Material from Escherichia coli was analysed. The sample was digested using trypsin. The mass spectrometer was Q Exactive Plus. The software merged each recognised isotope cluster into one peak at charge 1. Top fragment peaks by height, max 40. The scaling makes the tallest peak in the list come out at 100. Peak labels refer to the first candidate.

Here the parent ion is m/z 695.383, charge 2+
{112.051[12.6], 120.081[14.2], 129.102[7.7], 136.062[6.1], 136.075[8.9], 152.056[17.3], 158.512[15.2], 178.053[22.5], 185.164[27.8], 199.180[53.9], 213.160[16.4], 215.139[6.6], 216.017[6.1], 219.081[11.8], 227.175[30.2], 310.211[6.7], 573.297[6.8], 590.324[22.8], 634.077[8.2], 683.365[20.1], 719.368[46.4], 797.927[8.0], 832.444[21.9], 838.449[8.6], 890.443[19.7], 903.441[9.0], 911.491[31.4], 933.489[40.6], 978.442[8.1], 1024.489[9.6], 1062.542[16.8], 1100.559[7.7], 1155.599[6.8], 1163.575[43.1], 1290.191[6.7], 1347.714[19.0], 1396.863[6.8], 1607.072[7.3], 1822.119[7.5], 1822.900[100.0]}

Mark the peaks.
m/z 590.324: y5
m/z 719.368: y6 +E
m/z 832.444: y7 +I
m/z 933.489: y8 +T
m/z 1062.542: y9 +E
m/z 1163.575: y10 +T
m/z 227.175: b2 +LL
m/z 573.297: y5-NH3
m/z 310.211: b3-H2O
m/z 199.180: a2

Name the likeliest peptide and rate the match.
LLTETIESLNTR (99%)